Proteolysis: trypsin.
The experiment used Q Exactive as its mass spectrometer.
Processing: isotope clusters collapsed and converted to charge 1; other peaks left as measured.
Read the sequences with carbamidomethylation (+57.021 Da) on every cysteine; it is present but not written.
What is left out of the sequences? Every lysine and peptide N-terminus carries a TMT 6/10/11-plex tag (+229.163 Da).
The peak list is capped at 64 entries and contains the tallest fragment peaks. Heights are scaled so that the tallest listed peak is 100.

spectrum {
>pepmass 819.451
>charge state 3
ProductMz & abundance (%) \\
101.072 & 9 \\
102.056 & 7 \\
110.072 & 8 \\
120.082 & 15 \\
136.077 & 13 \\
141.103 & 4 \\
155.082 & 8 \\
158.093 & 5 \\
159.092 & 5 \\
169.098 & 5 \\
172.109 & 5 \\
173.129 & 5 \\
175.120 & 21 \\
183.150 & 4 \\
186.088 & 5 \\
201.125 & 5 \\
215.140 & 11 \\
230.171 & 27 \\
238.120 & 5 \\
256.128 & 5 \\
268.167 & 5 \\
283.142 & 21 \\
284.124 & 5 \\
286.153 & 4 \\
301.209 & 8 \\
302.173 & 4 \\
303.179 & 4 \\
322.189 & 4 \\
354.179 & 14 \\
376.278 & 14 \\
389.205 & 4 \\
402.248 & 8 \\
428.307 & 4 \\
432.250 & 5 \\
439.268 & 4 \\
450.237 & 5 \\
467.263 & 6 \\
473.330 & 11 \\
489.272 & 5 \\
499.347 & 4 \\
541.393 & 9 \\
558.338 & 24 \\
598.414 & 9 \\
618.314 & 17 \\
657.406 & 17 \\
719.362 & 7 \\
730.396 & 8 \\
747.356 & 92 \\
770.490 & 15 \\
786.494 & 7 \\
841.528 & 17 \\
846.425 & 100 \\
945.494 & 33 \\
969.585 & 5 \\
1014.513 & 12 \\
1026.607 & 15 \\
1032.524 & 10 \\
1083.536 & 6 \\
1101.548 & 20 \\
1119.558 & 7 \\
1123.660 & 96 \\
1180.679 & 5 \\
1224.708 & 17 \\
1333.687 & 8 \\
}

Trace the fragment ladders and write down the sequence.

From precursor m/z 819.451 and charge 3+, the neutral mass comes to 2455.331 Da.

Reading the y ions from the C-terminus, with water plus a proton (19.018) as the start:
y1 175.120: +156.102 = R
y2 303.179: +128.059 = Q
y3 402.248: +99.069 = V
y ion 558.338: +156.090 = a gap that may be R, or G + V (this step gives no order)
y ion 657.406: +99.068 = V
y ion 770.490: +113.084 = L/I
y ion 841.528: +71.038 = A
y ion 969.585: +128.057 = Q
y ion 1026.607: +57.022 = G
y ion 1123.660: +97.053 = P
y ion 1224.708: +101.048 = T
How far from the last y ion to MH+? 1231.63 = a gap (residues unknown)

b series, reading in from the N-terminus, initial value a proton (1.007):
b1 301.209: +300.202 = A with the terminal +229.16
b2 432.250: +131.041 = M
b3 489.272: +57.022 = G
b4 618.314: +129.042 = E
b5 747.356: +129.042 = E
b6 846.425: +99.069 = V
b7 945.494: +99.069 = V
b8 1032.524: +87.030 = S
b9 1119.558: +87.034 = S
b11 1333.687: +214.129 = a gap that may be L/I + T (this step gives no order)

Joining the ladders at b 1119.558 and y 1224.708: 113.08 = L/I

Combined: AMGEEVVSSLTPGQALV<156.090>VQR. These steps give only the mass of each gap. I and L are not distinguished.

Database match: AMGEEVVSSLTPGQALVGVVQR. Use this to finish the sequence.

GV weighs 156.090, for the gap of 156.090.
Peptide mass: 2455.331 Da (calculated).

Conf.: 0.99
Matched peaks:
m/z 175.120: y(1)
m/z 303.179: y(2)
m/z 402.248: y(3)
m/z 558.338: y(5)
m/z 657.406: y(6)
m/z 770.490: y(7)
m/z 841.528: y(8)
m/z 969.585: y(9)
m/z 1026.607: y(10)
m/z 1123.660: y(11)
m/z 1224.708: y(12)
m/z 301.209: b(1)
m/z 432.250: b(2)
m/z 489.272: b(3)
m/z 618.314: b(4)
m/z 747.356: b(5)
m/z 846.425: b(6)
m/z 945.494: b(7)
m/z 1032.524: b(8)
m/z 1119.558: b(9)
m/z 1333.687: b(11)
m/z 158.093: y(1)-NH3
m/z 286.153: y(2)-NH3
m/z 1014.513: b(8)-H2O
m/z 1101.548: b(9)-H2O
m/z 719.362: a(5)
m/z 155.082: internal-PG
m/z 173.129: internal-SL-CO
m/z 186.088: internal-GQ
m/z 201.125: internal-SL
m/z 215.140: internal-LT
m/z 238.120: internal-TPG-H2O
m/z 256.128: internal-TPG
m/z 283.142: internal-PGQ
m/z 302.173: internal-SLT
m/z 354.179: internal-PGQA
m/z 389.205: internal-SSLT
m/z 467.263: internal-PGQAL
m/z 101.072: immonium Q
m/z 102.056: immonium E
m/z 230.171: cleaved tag